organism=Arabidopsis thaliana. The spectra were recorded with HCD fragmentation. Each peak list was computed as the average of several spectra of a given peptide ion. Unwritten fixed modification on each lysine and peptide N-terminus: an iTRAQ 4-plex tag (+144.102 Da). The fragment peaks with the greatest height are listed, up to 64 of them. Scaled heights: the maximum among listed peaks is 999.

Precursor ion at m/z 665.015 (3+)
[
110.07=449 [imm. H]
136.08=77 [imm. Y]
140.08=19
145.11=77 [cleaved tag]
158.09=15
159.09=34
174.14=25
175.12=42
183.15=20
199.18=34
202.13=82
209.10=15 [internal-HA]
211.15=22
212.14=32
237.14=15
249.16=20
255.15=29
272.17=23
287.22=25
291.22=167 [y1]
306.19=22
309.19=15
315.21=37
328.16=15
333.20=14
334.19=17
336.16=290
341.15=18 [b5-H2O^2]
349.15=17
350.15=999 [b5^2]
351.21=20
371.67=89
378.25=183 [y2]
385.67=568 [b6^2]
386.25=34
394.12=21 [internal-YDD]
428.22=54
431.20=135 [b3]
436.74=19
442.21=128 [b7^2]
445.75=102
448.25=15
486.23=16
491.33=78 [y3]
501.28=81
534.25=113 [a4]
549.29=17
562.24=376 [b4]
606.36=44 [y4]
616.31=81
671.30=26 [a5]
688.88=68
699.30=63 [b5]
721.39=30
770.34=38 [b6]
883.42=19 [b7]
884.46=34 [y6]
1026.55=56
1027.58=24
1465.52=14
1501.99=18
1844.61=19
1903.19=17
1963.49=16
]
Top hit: DNGMHALIIYDDLSK (99%)
Modified residues: only the fixed ones | Theoretical neutral mass: 1992.0230 Da | Bond coverage: 10 of 14 | Stretches of unproven order: D1-G3, Y10-D11